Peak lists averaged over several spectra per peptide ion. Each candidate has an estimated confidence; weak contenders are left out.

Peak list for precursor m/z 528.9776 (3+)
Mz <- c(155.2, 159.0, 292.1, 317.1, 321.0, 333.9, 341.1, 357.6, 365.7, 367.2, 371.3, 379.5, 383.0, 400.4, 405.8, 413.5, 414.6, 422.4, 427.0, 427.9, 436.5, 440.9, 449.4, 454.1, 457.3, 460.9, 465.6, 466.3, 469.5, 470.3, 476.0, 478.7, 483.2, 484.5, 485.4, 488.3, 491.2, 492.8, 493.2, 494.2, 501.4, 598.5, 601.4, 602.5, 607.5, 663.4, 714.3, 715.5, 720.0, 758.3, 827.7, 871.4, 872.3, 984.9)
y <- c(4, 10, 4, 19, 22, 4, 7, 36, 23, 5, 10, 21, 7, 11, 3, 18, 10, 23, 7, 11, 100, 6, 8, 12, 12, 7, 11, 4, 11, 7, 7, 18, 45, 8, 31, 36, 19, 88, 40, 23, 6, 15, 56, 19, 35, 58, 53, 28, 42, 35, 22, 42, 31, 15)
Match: YHALLC(cam)ILLDILK
Certainty: firm
Next best: none
Modifications: carbamidomethylation on C6
Matched intensity: 57%
Residues the ladder does not order: Y1-A3, L4-C6, D10-I11
Peak identities: y6^2 = 357.6 | b6^2 = 379.5 | b7^2 = 436.5 | a4 = 457.3 | b4 or y8-18^2 = 485.4 | y4 = 488.3 | b8^2 = 492.8 | y5 = 601.4 | y5 iso1 = 602.5 | y10^2 = 607.5 | b11^2 = 663.4 | y6 = 714.3 | b12^2 = 720.0 | b6 = 758.3 | y7 = 827.7 | b7 = 871.4

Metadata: Sample organism: Schizosaccharomyces pombe. Fragmented using CID. MS2 resolution: low (0.5 m/z tolerance).